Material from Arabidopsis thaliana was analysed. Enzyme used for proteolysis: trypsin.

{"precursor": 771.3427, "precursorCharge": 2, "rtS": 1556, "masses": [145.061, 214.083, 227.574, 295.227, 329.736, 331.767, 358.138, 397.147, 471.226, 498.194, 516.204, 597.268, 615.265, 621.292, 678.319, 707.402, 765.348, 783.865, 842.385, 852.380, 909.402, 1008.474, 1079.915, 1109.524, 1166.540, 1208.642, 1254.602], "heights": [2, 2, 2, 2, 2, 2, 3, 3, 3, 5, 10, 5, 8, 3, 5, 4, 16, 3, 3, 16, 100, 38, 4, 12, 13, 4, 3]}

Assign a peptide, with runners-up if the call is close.
GSSGSGTVGSSGSGTGGSR [high, 99%]

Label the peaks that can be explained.
| m/z | ion |
|---|---|
| 145.061 | b2 |
| 214.083 | b3-H2O |
| 358.138 | b5-H2O |
| 516.204 | b7-H2O |
| 615.265 | b8-H2O |
| 621.292 | y7 |
| 678.319 | y8 |
| 765.348 | y9 |
| 852.380 | y10 |
| 909.402 | y11 |
| 1008.474 | y12 |
| 1109.524 | y13 |
| 1166.540 | y14 |

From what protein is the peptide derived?
Calcium-dependent protein kinase 3 (CPK3, Q42479), residues 37 to 55; the same sequence is also encoded elsewhere (other genes: 1).